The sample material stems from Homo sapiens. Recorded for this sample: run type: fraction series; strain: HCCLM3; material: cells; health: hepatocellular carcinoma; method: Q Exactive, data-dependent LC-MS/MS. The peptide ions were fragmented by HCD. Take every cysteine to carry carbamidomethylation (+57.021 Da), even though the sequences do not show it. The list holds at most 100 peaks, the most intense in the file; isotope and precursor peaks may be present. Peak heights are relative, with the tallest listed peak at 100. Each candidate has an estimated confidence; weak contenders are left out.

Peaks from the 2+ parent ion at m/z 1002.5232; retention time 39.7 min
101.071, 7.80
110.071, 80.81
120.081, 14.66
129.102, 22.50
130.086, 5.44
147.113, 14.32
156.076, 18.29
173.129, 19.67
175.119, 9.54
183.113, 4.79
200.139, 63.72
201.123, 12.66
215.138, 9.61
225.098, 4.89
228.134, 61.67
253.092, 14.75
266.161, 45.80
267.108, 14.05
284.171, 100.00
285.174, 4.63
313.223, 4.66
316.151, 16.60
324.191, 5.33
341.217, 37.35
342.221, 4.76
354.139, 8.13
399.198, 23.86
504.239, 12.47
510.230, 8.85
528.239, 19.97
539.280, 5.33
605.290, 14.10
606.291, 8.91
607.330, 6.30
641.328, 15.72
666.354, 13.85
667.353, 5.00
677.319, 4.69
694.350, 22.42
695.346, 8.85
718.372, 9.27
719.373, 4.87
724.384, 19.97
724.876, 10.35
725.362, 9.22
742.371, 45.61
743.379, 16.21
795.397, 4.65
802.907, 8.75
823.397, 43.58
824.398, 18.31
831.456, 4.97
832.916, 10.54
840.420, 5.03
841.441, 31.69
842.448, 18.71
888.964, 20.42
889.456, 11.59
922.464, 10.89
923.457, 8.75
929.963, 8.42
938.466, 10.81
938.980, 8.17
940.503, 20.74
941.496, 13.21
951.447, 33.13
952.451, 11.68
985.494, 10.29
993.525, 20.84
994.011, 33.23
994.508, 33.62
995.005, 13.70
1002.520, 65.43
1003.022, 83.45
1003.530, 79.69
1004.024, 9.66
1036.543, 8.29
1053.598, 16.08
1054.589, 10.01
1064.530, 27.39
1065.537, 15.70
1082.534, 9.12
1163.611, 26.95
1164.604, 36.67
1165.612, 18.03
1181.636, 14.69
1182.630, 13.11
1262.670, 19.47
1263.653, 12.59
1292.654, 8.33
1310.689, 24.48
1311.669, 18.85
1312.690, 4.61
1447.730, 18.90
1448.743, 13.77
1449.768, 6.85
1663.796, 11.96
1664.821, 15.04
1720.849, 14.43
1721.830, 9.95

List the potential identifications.
NLLSEHEQLVVTLEDHK
Assignment confidence: very high, 99%
Other possibilities: none found

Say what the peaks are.
101.071,Imm-Q
110.071,Imm-H
129.102,y1-H2O
130.086,y1-NH3
147.113,y1
173.129,internal LS-CO
183.113,internal LS-H2O
200.139,a2
201.123,internal LS
215.138,internal TL
225.098,internal DH-CO
228.134,b2
253.092,internal DH
266.161,y2-H2O
267.108,internal EH
284.171,y2
285.174,y2 M+1
313.223,a3
324.191,b3-NH3
341.217,b3
342.221,b3 M+1
354.139,internal SEH
399.198,y3
510.230,y4-H2O
528.239,y4
539.280,b5-H2O
641.328,y5
666.354,a6
667.353,a6 M+1
677.319,b6-NH3
694.350,b6
724.384,y12²⁺
742.371,y6
743.379,y6 M+1
795.397,a7
823.397,b7
824.398,b7 M+1
841.441,y7
842.448,y7 M+1
888.964,y15²⁺
923.457,a8
940.503,y8
951.447,b8
952.451,b8 M+1
993.525,p-H2O²⁺
994.011,p-NH3²⁺
994.508,p-NH3²⁺ M+1
995.005,p-NH3²⁺ M+2
1002.520,p²⁺
1003.022,p²⁺ M+1
1003.530,p²⁺ M+2
1004.024,p²⁺ M+3
1036.543,a9
1053.598,y9
1064.530,b9
1065.537,b9 M+1
1163.611,b10
1164.604,y10-NH3
1165.612,y10-NH3 M+1
1181.636,y10
1182.630,y10 M+1
1262.670,b11
1310.689,y11
1447.730,y12
1448.743,y12 M+1
1663.796,y14
1720.849,b15

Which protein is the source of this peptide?
Golgi integral membrane protein 4 (GOLIM4, O00461), residues 205 to 221.

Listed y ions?
y1, y2, y3, y4, y5, y6, y7, y8, y9, y10, y11, y12, y14 and y15.

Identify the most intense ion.
The ion y2 accounts for m/z 284.171: the last 2 residues (HK), charge 1+.